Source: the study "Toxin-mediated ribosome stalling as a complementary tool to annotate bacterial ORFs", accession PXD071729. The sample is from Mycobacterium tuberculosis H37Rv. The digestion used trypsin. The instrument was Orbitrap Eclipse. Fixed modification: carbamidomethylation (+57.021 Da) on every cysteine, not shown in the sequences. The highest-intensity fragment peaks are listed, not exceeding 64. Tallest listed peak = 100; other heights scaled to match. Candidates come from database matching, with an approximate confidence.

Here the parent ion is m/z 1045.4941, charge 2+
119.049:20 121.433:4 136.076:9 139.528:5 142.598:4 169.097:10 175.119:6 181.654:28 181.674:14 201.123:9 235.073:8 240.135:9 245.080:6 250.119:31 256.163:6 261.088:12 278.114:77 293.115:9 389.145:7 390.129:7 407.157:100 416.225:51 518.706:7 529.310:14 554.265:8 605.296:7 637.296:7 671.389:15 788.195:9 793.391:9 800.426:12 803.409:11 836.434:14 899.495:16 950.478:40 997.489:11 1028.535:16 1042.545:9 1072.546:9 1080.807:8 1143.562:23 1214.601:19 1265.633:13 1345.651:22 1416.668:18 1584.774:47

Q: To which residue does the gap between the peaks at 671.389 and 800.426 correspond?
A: Peak-to-peak difference 129.037; matches glutamate (E), residue mass 129.043.

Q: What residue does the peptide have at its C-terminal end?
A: Arginine, written R.

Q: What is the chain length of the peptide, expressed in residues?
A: It has 20 residues.

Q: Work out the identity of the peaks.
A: 175.119 -> y1, 416.225 -> y4, 529.310 -> y5, 671.389 -> y7, 800.426 -> y8, 899.495 -> y9, 1028.535 -> y10, 1143.562 -> y11, 1214.601 -> y12, 1345.651 -> y13, 1416.668 -> y14, 1584.774 -> y16, 278.114 -> b2, 407.157 -> b3, 261.088 -> b2-NH3, 389.145 -> b3-H2O, 390.129 -> b3-NH3, 250.119 -> a2, 169.097 -> internal PA, 240.135 -> internal PAA, 256.163 -> internal AAL, 293.115 -> internal YE, 136.076 -> Y immonium

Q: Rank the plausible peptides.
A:
1) NYEVPAAMADEVEAALPGSR - 0.99